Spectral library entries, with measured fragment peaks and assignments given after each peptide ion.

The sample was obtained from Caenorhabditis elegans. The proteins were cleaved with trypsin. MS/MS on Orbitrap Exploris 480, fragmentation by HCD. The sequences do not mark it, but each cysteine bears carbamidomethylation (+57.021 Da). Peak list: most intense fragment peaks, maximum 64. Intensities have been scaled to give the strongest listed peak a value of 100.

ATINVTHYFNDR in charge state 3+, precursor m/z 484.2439
120.08/23 = immonium F
127.09/17
129.10/22
130.09/6
141.10/8
145.10/61 = a2
147.11/10
155.08/11 = b2-H2O
169.13/26
173.09/49 = b2
173.13/6
175.12/31 = y1
186.12/35 = internal-NV-CO
187.12/7
187.14/54 = internal-TI-CO
197.13/18 = internal-TI-H2O
200.14/7 = internal-IN-CO
214.12/15 = internal-NV
215.14/11 = internal-TI
222.09/6
228.13/44 = internal-IN
233.13/96
239.11/12 = internal-TH
258.14/6
261.12/17
268.16/8 = b3-H2O
271.14/9
329.18/8 = internal-TIN
338.18/18 = internal-VTH
344.20/6
390.19/11
404.19/8 = y3
408.19/13
415.72/16
426.19/51 = y6^2
451.26/15
452.25/66
475.73/8
476.71/46 = y7^2
526.24/24 = y8^2
531.24/15
538.30/42
551.25/38 = y4
560.30/56
566.25/6
574.27/9 = y9-H2O^2
574.76/19 = y9-NH3^2
583.27/100 = y9^2
588.75/19
615.29/6
639.81/56 = y10^2
645.29/6
690.33/20 = y11^2
695.33/7
707.37/90
714.32/87 = y5
798.43/9
820.45/12
830.44/28
851.37/54 = y6
952.42/67 = y7
1051.50/14 = y8
1052.49/8
1165.54/12 = y9
Certainty: 90%

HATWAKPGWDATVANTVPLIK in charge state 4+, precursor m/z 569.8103
120.08/66
127.09/88
129.10/52 = y1-H2O
130.09/31 = y1-NH3
136.08/37
147.11/62 = y1
155.08/78
159.09/28 = immonium W
175.12/21
182.04/23
187.14/16 = y3^2
199.18/18
209.10/52 = b2
211.14/44
212.10/23
213.16/16
227.18/17
246.05/17
260.20/29 = y2
263.07/85
295.14/17
313.15/23
348.16/17
366.18/25
370.17/17
376.16/35
426.21/17
470.33/100 = y4
489.28/15
511.75/18
531.78/15
540.79/37
551.28/28
556.60/40
557.27/18
560.29/29
560.80/26
575.78/19 = b10^2
611.29/20 = b11^2
643.81/24
650.36/77
652.81/55 = b12-H2O^2
653.31/55 = b12-NH3^2
661.82/40 = b12^2
670.45/20 = y6
698.44/26
712.36/18
724.83/19
746.86/16 = b14^2
747.38/23
754.41/44
763.45/71
784.50/22 = y7
806.36/21
825.44/71
838.51/21 = y8-NH3
843.44/27
855.51/16 = y8
876.52/38
906.39/18
928.51/15
983.51/57
984.51/77
985.53/18
Certainty: 99%

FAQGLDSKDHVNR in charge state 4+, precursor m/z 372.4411
120.08/100 = immonium F
129.10/38
130.09/5
136.08/7
143.12/10
147.11/12
171.11/4
175.12/18 = y1
191.12/11 = a2
199.18/19
200.10/5
200.14/4
215.14/15
219.11/4 = b2
240.13/5
243.13/7
244.16/20
251.10/7
261.09/7
263.15/5 = y4^2
285.82/7 = y7^3
289.16/10 = y2
297.66/4
315.18/6
316.69/9
341.22/36
350.53/9
370.71/15
379.17/5
380.72/7
384.71/5 = y6^2
388.23/10 = y3
417.54/14
417.87/17
420.25/9
428.22/17 = y7^2
428.73/7
435.88/4
436.23/16
438.27/5
445.24/8
476.73/5 = y8-H2O^2
485.25/5
485.34/4
485.74/19 = y8^2
499.30/8
500.31/9
501.78/12
502.27/16
515.36/4
518.29/5
519.25/6
525.29/11 = y4
530.30/7
542.28/4 = y9^2
570.79/16 = y10^2
611.33/4
626.31/8 = y11-NH3^2
629.35/14
631.35/6
632.33/18
640.31/12 = y5
643.30/4
760.42/5
Certainty: 99%